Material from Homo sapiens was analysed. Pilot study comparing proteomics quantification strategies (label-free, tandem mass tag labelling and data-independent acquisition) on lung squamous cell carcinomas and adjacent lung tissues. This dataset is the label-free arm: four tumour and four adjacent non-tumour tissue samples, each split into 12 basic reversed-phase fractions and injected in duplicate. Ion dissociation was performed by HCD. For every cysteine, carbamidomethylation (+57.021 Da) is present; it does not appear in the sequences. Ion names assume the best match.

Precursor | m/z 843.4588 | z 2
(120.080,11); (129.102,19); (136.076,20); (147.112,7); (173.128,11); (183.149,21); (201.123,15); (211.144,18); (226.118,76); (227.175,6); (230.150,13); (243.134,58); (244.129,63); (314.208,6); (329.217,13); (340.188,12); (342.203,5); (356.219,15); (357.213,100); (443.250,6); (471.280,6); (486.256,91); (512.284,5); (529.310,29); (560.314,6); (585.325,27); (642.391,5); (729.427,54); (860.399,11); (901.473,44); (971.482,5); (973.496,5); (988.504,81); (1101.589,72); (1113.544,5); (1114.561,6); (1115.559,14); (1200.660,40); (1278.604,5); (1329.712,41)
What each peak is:
y1+	147.112
y4+	529.310
y5+	642.391
y6+	729.427
y8+	901.473
y9+	988.504
y10+	1101.589
y11+	1200.660
y12+	1329.712
b2+	244.129
b3+	357.213
b4+	486.256
b5+	585.325
y1-H2O+	129.102
y4-NH3+	512.284
y9-NH3+	971.482
b2-H2O+	226.118
a3+	329.217
internal LS-CO	173.128
internal LP-CO	183.149
internal LS	201.123
internal LP	211.144
internal LL	227.175
internal LE	243.134
internal LEV	342.203
internal LLE	356.219
Sequence: (+43.01)-SLLEVLSGDSLPREK
Confidence in the match: 99%
Formula: C72H124N20O26
Precursor error: +2.1 ppm
Share of listed intensity explained: 88%
Backbone bonds with an ion: 10 of 14
Protein match: Plectin (PLEC, Q15149)
Position in protein: 215-229
Protein's organism: Homo sapiens
Stretches of unproven order: S1-L2, G8-D9, P12-E14